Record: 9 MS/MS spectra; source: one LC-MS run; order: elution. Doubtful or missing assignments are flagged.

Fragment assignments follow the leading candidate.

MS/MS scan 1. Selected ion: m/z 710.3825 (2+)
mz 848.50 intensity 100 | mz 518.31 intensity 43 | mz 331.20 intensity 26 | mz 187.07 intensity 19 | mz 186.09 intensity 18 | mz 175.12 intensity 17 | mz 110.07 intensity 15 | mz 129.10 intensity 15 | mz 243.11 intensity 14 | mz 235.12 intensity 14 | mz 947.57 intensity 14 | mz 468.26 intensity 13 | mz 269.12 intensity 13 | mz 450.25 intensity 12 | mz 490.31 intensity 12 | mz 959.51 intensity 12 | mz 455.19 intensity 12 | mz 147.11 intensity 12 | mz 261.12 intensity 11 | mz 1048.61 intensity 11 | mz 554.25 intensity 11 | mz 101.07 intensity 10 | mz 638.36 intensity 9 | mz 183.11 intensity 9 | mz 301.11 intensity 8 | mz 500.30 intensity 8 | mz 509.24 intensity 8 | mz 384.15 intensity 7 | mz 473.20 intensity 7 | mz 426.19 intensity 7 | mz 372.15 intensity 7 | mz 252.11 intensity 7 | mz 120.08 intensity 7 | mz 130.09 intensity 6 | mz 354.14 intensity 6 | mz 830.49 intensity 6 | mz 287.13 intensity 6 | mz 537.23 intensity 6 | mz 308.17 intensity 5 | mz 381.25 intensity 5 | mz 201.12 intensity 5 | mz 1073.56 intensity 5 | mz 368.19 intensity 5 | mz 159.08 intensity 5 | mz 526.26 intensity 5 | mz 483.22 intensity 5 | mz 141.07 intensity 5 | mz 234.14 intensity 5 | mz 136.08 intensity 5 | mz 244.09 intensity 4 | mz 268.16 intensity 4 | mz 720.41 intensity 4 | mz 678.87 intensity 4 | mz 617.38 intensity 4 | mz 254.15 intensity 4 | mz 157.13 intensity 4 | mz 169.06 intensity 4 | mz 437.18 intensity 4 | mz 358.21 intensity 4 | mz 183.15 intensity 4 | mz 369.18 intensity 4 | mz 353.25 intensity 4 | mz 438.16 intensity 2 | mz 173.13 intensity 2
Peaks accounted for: 147.11 y(1), 234.14 y(2), 331.20 y(3), 468.26 y(4), 638.36 y(6), 848.50 y(8), 947.57 y(9), 1048.61 y(10), 187.07 b(2), 244.09 b(3), 372.15 b(4), 473.20 b(5), 129.10 y(1)-H2O, 130.09 y(1)-NH3, 450.25 y(4)-H2O, 830.49 y(8)-H2O, 169.06 b(2)-H2O, 354.14 b(4)-H2O, 455.19 b(5)-H2O, 554.25 b(6)-H2O, 159.08 a(2), 173.13 internal TV-CO, 183.11 internal TV-H2O, 186.09 internal GQ, 201.12 internal TV, 235.12 internal HP, 268.16 internal PIG, 269.12 internal GQT-H2O, 287.13 internal GQT, 301.11 internal N[+0.9840]GQ, 308.17 internal GIH, 381.25 internal PIGI, 518.31 internal PIGIH, 101.07 Imm-Q, 110.07 Imm-H
Peptide call: AN[+0.9840]GQTVPIGIHPSK
P(correct): 85%
Close rivals: ANGQ[+0.9840]TVPIGIHPSK [15%]
Error: -0.9 ppm; Measured neutral mass: 1418.750 Da

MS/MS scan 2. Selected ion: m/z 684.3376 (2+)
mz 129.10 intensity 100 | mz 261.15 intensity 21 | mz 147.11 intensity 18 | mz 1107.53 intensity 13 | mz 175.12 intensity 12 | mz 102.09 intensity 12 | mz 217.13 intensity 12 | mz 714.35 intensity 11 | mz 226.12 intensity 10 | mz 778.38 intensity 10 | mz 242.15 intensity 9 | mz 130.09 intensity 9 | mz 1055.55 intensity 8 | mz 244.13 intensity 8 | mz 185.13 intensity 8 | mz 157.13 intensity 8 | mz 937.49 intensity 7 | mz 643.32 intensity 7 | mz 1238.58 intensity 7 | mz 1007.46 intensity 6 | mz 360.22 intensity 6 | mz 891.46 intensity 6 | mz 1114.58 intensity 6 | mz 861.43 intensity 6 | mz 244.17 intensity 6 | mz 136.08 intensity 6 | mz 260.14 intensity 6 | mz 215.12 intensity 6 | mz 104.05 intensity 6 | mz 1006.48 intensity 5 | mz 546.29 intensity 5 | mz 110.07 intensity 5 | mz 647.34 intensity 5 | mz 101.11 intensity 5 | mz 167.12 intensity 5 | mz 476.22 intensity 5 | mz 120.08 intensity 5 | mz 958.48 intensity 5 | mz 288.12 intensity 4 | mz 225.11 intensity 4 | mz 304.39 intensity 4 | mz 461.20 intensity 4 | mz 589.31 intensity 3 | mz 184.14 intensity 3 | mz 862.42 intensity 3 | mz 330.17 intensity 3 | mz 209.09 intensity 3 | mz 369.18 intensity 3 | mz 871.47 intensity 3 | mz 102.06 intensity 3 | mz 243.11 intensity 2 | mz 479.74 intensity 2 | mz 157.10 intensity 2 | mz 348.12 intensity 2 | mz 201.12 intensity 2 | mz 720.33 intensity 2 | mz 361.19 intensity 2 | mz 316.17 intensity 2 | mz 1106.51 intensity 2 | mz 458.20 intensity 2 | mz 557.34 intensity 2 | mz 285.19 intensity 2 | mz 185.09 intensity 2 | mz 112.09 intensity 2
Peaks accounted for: 147.11 y(1), 261.15 y(2), 360.22 y(3), 546.29 y(5), 647.34 y(6), 778.38 y(7), 891.46 y(8), 1006.48 y(9), 1107.53 y(10), 1238.58 y(11), 260.14 b(2), 361.19 b(3), 476.22 b(4), 589.31 b(5), 720.33 b(6), 1007.46 b(9), 1106.51 b(10), 129.10 y(1)-H2O, 130.09 y(1)-NH3, 244.13 y(2)-NH3, 243.11 b(2)-NH3, 458.20 b(4)-H2O, 101.11 a(1), 288.12 internal TGE, 330.17 internal TDI, 348.12 internal MTD, 461.20 internal MTDI, 102.06 Imm-E, 104.05 Imm-M
Peptide call: KMTDIMTGEVNK via the M+1 peak
P(correct): 99%
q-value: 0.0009; Measured neutral mass: 1366.661 Da (M+1 peak)

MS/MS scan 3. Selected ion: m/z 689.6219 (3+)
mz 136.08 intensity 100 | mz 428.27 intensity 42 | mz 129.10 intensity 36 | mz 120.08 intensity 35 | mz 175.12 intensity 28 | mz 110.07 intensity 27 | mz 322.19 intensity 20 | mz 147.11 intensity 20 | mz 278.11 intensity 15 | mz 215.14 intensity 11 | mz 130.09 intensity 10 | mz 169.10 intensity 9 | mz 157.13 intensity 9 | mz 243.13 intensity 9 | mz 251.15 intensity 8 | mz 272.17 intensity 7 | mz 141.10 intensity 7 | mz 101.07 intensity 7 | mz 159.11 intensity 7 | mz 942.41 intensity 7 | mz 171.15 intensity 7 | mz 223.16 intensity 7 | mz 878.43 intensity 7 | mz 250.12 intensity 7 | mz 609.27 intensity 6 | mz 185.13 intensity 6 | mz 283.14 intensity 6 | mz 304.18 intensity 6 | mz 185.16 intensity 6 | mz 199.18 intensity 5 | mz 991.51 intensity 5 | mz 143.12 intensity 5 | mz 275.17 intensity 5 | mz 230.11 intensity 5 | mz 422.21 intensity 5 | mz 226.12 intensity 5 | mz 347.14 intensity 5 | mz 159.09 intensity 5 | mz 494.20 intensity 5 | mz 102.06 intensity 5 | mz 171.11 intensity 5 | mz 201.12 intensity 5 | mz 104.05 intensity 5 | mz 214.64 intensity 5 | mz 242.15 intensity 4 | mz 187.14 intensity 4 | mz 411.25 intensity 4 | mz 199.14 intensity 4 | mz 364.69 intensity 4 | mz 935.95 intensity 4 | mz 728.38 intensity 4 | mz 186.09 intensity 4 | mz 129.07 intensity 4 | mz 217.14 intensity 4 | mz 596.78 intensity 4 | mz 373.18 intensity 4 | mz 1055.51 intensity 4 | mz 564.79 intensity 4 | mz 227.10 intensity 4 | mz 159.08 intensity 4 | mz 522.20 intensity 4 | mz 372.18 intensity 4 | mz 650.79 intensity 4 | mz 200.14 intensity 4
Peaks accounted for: 175.12 y(1), 428.27 y(3), 214.64 y(3)(2+), 728.38 y(6), 364.69 y(6)(2+), 422.21 y(7)(2+), 609.27 y(11)(2+), 278.11 b(3), 411.25 y(3)-NH3, 522.20 b(5)-NH3, 250.12 a(3), 186.09 internal AN, 104.05 Imm-M, 120.08 Imm-F, 136.08 Imm-Y
Peptide call: GGYFNYM[+15.9949]GMADDANDPRR via the M+1 peak
P(correct): 80%
Close rivals: none of these [20%]
Measured neutral mass: 2065.844 Da (M+1 peak)

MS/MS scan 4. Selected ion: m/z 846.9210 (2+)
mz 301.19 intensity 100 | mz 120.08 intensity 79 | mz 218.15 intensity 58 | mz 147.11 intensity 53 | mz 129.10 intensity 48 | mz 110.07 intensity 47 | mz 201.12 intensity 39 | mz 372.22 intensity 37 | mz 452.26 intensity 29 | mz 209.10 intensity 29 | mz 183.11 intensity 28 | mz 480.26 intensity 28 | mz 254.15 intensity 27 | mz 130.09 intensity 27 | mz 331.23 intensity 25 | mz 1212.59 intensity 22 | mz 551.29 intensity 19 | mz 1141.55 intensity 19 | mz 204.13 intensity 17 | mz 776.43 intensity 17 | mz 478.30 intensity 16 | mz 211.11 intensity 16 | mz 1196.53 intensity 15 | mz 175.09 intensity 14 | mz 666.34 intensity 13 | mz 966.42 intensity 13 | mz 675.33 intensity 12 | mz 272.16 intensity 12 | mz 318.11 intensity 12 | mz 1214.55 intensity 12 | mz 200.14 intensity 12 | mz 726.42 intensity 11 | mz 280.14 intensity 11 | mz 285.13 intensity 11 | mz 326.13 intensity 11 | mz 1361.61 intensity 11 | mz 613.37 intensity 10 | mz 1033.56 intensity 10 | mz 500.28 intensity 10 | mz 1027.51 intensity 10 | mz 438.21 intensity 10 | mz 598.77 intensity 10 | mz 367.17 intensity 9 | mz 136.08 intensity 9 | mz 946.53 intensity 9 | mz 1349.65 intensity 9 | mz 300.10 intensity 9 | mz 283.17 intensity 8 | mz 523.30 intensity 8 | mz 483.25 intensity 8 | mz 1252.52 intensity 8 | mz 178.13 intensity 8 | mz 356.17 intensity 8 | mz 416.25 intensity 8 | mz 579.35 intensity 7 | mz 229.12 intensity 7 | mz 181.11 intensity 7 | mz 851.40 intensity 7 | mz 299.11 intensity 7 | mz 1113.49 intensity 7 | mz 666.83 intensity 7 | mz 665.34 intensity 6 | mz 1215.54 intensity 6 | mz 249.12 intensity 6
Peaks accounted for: 147.11 y(1), 218.15 y(2), 331.23 y(3), 478.30 y(4), 579.35 y(5), 726.42 y(6), 1027.51 y(9), 1141.55 y(10), 1212.59 y(11), 1349.65 y(12), 675.33 y(12)(2+), 201.12 b(2), 272.16 b(3), 480.26 b(5), 551.29 b(6), 851.40 b(9), 966.42 b(10), 1113.49 b(11), 1361.61 b(13), 129.10 y(1)-H2O, 130.09 y(1)-NH3, 200.14 y(2)-H2O, 183.11 b(2)-H2O, 254.15 b(3)-H2O, 1196.53 b(12)-H2O, 598.77 b(12)-H2O(2+), 452.26 a(5), 523.30 a(6), 181.11 internal AH-CO, 209.10 internal AH, 249.12 internal FT, 280.14 internal AAH, 367.17 internal SAAH, 110.07 Imm-H, 120.08 Imm-F
Peptide call: ISAAHANGEDFTFLAK via the M+1 peak
P(correct): 99%
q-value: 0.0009; Measured neutral mass: 1691.827 Da (M+1 peak)

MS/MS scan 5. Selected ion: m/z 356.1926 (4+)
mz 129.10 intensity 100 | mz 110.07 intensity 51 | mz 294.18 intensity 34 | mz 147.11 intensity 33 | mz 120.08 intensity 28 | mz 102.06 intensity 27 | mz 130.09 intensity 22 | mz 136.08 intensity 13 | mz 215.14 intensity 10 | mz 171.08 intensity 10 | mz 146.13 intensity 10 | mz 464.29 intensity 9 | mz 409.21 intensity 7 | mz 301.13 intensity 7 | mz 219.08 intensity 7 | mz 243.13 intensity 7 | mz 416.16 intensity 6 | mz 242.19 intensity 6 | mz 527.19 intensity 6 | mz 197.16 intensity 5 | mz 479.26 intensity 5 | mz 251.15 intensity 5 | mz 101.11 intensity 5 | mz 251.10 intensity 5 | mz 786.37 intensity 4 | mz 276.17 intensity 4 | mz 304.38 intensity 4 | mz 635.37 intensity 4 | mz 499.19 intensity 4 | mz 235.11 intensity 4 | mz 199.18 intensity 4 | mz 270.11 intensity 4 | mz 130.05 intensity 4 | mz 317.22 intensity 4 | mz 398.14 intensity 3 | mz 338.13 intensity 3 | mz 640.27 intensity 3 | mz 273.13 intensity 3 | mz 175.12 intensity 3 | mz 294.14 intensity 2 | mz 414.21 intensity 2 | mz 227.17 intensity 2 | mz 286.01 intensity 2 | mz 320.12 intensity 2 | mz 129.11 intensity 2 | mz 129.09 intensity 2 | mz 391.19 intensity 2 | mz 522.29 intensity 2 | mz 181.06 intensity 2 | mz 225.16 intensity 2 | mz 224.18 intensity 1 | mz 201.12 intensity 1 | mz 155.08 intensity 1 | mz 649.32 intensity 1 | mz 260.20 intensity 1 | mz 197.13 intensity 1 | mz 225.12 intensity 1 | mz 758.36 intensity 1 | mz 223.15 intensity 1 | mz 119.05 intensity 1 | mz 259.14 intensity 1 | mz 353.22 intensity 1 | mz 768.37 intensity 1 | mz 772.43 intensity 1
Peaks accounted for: 147.11 y(1), 294.18 y(2), 409.21 y(3), 522.29 y(4), 635.37 y(5), 772.43 y(6), 242.19 b(2), 649.32 b(5), 786.37 b(6), 129.10 y(1)-H2O, 130.09 y(1)-NH3, 276.17 y(2)-H2O, 391.19 y(3)-H2O, 224.18 b(2)-H2O, 225.16 b(2)-NH3, 353.22 b(3)-H2O, 768.37 b(6)-H2O, 101.11 a(1), 199.18 internal LL-CO, 215.14 internal IE-CO, 223.15 internal HL-CO, 225.12 internal IE-H2O, 227.17 internal LL, 243.13 internal IE, 251.15 internal HL, 273.13 internal YH-CO, 301.13 internal YH, 414.21 internal YHL, 416.16 internal DYH, 479.26 internal HLLD, 102.06 Imm-E, 110.07 Imm-H, 120.08 Imm-F, 136.08 Imm-Y
Peptide call: KIEDYHLLDFK via the M+1 peak
P(correct): 99%
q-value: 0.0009; Measured neutral mass: 1420.741 Da (M+1 peak)

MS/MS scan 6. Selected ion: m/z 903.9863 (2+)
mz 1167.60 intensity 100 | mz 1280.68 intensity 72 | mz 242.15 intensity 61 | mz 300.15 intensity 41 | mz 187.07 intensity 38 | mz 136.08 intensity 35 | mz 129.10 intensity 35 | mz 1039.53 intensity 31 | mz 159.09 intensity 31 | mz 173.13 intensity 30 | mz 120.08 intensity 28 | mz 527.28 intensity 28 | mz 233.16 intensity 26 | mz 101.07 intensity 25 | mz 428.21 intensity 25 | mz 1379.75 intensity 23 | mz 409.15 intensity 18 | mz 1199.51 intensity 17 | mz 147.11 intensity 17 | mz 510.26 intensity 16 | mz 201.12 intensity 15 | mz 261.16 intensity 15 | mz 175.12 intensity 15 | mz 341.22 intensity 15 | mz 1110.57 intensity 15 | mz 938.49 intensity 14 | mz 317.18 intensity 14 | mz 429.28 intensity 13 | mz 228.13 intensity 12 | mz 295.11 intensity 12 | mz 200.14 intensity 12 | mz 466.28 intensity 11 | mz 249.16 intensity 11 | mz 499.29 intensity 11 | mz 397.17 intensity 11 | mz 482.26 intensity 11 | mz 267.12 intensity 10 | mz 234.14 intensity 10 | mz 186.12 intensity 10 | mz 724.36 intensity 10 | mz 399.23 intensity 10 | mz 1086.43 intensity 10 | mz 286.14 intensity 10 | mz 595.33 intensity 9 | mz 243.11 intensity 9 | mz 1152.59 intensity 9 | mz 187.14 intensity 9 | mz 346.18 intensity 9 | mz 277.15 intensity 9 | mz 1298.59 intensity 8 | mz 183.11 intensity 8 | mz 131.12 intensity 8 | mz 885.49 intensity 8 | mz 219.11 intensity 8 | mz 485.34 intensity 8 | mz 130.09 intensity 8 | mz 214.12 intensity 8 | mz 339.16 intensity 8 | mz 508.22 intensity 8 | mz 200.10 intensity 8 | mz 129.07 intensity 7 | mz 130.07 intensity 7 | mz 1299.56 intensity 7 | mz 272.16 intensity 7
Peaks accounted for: none
Peptide call: no reliable match
Measured neutral mass: 1805.958 Da

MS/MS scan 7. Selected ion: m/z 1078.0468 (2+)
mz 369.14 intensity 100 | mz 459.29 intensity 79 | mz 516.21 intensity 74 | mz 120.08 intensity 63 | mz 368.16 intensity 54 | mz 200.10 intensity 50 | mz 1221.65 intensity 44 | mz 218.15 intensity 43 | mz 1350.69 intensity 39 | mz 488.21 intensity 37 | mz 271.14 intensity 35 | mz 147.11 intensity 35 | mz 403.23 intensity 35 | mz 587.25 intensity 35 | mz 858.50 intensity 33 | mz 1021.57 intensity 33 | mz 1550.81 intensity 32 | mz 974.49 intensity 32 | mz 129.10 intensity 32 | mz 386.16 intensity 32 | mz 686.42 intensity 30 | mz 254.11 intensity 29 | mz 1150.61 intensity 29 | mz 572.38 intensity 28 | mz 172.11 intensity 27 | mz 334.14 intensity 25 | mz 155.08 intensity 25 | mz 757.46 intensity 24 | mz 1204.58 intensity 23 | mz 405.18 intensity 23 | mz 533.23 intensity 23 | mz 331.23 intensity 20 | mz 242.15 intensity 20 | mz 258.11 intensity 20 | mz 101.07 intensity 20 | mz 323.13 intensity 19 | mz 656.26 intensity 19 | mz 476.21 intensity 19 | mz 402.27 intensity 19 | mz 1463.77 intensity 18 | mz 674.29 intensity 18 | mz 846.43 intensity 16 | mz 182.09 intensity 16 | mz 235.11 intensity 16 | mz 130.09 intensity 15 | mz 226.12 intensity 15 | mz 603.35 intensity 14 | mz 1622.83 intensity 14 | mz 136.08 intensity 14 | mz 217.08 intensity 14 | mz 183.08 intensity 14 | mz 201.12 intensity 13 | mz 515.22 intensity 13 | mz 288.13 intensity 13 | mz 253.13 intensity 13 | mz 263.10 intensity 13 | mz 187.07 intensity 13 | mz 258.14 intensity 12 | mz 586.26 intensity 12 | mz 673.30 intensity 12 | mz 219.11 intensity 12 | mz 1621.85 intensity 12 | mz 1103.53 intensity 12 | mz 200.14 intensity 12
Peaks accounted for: 147.11 y(1), 218.15 y(2), 331.23 y(3), 402.27 y(4), 459.29 y(5), 572.38 y(6), 686.42 y(7), 757.46 y(8), 858.50 y(9), 1021.57 y(10), 1150.61 y(11), 1221.65 y(12), 1350.69 y(13), 1463.77 y(14), 1550.81 y(15), 1621.85 y(16), 200.10 b(2), 271.14 b(3), 386.16 b(4), 533.23 b(5), 129.10 y(1)-H2O, 130.09 y(1)-NH3, 201.12 y(2)-NH3, 182.09 b(2)-H2O, 183.08 b(2)-NH3, 253.13 b(3)-H2O, 254.11 b(3)-NH3, 368.16 b(4)-H2O, 369.14 b(4)-NH3, 515.22 b(5)-H2O, 516.21 b(5)-NH3, 586.26 b(6)-H2O, 587.25 b(6)-NH3, 673.30 b(7)-H2O, 101.07 a(1), 172.11 a(2), 187.07 internal AD, 219.11 internal FA, 235.11 internal DF-CO, 242.15 internal IGA, 258.11 internal AAD, 263.10 internal DF, 334.14 internal ADF, 405.18 internal AADF, 120.08 Imm-F, 136.08 Imm-Y
Peptide call: QAADFASLEAEYTANIGAIAK via the M+1 peak
P(correct): 99%
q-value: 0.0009; Measured neutral mass: 2154.079 Da (M+1 peak)

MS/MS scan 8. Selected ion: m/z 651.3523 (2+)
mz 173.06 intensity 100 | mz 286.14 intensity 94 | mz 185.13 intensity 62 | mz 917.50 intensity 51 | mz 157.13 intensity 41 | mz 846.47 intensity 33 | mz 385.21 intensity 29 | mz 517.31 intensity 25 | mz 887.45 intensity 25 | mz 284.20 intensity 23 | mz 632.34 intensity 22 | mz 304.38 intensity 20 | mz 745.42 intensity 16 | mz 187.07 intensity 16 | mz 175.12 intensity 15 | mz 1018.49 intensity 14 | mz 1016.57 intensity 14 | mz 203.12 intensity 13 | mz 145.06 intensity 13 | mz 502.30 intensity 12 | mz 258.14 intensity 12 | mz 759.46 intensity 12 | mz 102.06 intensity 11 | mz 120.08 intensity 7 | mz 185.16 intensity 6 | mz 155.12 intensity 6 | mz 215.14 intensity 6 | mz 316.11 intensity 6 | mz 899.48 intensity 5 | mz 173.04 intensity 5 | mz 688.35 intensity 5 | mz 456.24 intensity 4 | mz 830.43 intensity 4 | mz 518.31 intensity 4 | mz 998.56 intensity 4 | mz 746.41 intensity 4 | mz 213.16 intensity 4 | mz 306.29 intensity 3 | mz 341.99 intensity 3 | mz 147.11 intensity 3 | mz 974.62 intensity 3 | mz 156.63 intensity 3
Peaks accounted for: 175.12 y(1), 517.31 y(4), 632.34 y(5), 745.42 y(6), 846.47 y(7), 917.50 y(8), 1016.57 y(9), 173.06 b(1), 286.14 b(2), 385.21 b(3), 456.24 b(4), 998.56 y(9)-H2O, 145.06 a(1), 258.14 a(2), 185.16 internal LV-CO, 213.16 internal LV, 215.14 internal TI, 284.20 internal LVA, 102.06 Imm-E
Peptide call: [+43.0058]-ELVATIDTLQR
P(correct): 90%
Error: -6.6 ppm; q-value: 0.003; Measured neutral mass: 1300.690 Da

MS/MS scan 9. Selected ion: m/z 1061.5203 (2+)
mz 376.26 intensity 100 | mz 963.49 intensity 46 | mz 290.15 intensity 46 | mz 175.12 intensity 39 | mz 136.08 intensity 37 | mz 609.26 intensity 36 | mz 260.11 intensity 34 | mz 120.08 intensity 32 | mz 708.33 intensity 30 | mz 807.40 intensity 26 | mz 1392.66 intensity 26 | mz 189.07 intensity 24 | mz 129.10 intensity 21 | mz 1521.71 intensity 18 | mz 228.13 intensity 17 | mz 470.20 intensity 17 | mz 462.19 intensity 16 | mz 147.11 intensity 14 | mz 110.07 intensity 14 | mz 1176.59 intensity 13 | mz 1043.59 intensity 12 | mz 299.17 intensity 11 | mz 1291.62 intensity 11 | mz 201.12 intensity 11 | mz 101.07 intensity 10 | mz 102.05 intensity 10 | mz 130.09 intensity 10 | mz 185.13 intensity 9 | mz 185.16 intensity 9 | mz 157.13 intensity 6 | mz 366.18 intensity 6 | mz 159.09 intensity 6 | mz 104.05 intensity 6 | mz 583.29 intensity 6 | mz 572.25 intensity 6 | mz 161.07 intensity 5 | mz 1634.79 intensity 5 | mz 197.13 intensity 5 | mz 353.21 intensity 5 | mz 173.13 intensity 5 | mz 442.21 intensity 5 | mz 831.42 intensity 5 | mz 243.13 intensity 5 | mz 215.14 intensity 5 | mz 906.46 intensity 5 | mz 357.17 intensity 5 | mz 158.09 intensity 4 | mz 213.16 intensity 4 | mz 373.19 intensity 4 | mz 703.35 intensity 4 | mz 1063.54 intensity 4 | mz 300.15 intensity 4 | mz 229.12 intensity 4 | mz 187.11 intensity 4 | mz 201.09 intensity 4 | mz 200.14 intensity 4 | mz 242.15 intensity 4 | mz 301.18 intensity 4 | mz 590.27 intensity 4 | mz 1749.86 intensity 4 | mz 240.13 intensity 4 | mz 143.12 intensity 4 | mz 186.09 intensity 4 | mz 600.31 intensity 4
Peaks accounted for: 175.12 y(1), 290.15 y(2), 462.19 y(4), 609.26 y(5), 708.33 y(6), 807.40 y(7), 906.46 y(8), 963.49 y(9), 1176.59 y(11), 1291.62 y(12), 1392.66 y(13), 1521.71 y(14), 1634.79 y(15), 189.07 b(2), 260.11 b(3), 373.19 b(4), 600.31 b(6), 158.09 y(1)-NH3, 470.20 b(5)-NH3, 583.29 b(6)-NH3, 161.07 a(2), 157.13 internal AL-CO, 185.13 internal AL, 200.14 internal LN-CO, 215.14 internal LE-CO, 228.13 internal LN, 243.13 internal LE, 299.17 internal ALN, 357.17 internal NLE, 102.05 Imm-E, 104.05 Imm-M, 120.08 Imm-F
Peptide call: GMALNLETDNVGVVVFGDDR via the M+1 peak
P(correct): 99%
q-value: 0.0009; Measured neutral mass: 2121.026 Da (M+1 peak)

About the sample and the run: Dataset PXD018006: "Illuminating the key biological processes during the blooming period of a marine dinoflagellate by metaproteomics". Origin (species): Prorocentrum donghaiense. Conditions of this sample: material: cells (field phytoplankton); setting: coastal sea, dinoflagellate bloom area; extract: tryptic peptides, high-pH reversed-phase fraction. Cleaved with trypsin. Fragment spectra were generated by HCD and measured on Q Exactive HF.